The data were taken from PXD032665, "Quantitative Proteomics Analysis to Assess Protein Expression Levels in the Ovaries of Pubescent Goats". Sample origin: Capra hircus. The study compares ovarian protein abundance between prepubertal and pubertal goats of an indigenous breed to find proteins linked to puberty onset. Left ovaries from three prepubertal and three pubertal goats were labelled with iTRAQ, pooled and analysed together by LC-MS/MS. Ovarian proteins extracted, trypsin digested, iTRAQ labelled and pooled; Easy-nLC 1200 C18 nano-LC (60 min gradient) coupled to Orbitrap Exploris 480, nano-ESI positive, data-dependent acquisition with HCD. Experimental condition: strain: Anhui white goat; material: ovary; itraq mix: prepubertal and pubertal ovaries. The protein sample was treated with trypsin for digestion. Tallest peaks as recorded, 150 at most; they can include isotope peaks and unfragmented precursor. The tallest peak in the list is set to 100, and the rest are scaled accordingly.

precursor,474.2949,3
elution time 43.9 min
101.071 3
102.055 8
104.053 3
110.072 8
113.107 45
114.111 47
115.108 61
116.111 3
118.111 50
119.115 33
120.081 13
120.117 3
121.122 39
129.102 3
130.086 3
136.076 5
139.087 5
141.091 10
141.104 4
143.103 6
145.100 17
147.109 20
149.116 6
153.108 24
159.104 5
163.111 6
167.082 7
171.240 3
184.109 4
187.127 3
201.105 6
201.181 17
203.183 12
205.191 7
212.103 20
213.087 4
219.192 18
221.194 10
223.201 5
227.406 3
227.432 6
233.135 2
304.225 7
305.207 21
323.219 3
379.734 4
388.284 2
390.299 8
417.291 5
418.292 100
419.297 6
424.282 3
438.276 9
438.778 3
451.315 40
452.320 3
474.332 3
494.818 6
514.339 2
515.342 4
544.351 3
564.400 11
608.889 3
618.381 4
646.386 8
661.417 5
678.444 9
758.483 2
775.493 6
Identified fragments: 451.315 = y1 +K[iTRAQ8plex]; 564.400 = y2 +L; 678.444 = y3 +N; 775.493 = y4 +P; 418.292 = b1 +[iTRAQ8plex]-L; 515.342 = b2 +P; 646.386 = b3 +M; 661.417 = y3-17; 379.734 = y4-17(2+); 390.299 = a1; 104.053 = imm(M); 113.107 = reporter ion; 114.111 = reporter ion; 115.108 = reporter ion; 116.111 = reporter ion; 118.111 = reporter ion; 119.115 = reporter ion; 120.117 = reporter ion; 121.122 = reporter ion; 419.297 = b1+i; 452.320 = y1+i
Candidates:
#1 [iTRAQ8plex]-LPMPNLK[iTRAQ8plex] [99%]
Modifications: an iTRAQ 8-plex tag on the N-terminus and an iTRAQ 8-plex tag on K7; Theoretical neutral mass: 1419.8733 Da; Matched intensity: 58%; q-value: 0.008